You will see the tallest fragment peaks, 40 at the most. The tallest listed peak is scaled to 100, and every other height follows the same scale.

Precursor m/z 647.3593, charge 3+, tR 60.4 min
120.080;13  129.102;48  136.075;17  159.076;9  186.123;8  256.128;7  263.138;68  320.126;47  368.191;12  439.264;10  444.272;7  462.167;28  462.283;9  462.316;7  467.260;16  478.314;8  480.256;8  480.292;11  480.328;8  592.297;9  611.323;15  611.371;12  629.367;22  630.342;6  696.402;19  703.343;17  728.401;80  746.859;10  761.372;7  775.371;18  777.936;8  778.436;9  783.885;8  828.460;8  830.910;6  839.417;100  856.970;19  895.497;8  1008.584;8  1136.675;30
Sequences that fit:
1. GGIGTVPVGRVETGVLKPGM(ox) 90%
Modified residues: oxidation on M20 | Formula: C84H146N24O26S | Error: -0.0 ppm | Intensity explained: 32% | Stretches of unproven order: G1-I3, P7-V8, G9-K17, P18-M20
Peaks accounted for: 159.076 y2-CH4SO; 256.128 y3-CH4SO; 320.126 y3; 368.191 b5-H2O; 467.260 b6-H2O; 630.342 y12(2+); 696.402 y14-CH4SO(2+); 728.401 y14(2+); 777.936 y15(2+); 778.436 y15(2+) iso1; 828.460 y16(2+); 856.970 y17(2+)

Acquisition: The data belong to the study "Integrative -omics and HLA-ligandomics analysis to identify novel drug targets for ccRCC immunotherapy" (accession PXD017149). Sample: Homo sapiens. Experimental condition: material: tumor tissue; clinical group: clear cell renal cell carcinoma; extract: HLA class II peptides (Tü39 and L243 immunoprecipitation). The peptides were measured without protease digestion. Mass spectrometer: LTQ Orbitrap. Fragmentation method: HCD.